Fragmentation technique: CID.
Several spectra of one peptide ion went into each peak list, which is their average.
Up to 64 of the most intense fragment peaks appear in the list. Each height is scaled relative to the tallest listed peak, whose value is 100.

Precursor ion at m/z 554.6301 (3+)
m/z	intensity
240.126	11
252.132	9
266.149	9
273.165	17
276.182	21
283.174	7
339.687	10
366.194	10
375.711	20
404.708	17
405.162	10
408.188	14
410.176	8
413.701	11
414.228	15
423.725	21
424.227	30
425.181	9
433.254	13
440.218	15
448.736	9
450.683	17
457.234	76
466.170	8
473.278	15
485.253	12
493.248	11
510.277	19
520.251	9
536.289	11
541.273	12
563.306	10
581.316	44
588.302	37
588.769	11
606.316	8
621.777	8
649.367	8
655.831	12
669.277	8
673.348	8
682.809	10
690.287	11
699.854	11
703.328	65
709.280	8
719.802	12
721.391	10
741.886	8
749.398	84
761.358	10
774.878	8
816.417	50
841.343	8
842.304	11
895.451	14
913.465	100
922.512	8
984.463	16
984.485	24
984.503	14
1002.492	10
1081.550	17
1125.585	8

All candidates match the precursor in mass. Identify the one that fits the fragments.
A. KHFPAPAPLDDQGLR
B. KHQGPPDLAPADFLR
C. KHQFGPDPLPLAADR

Answer: A
Matches (b and y ions) = 14 for A, 1 for B and 2 for C.

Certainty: 99%
Peak identities: 913.47 (y(8)+); 749.40 (b(7)+); 457.23 (y(8)++); 703.33 (y(6)+); 816.42 (y(7)+); 581.32 (b(5)+); 588.30 (y(5)+); 423.73 (b(8)++); 510.28 (b(4)+); 1081.55 (y(10)+); 473.28 (y(4)+); 984.50 (y(9)+); 895.45 (y(8)-H2O+); 541.27 (y(10)++); 493.25 (b(4)-NH3+); 339.69 (b(6)++); 366.19 (b(7)-H2O++); 563.31 (b(5)-H2O+); 266.15 (internal PAP)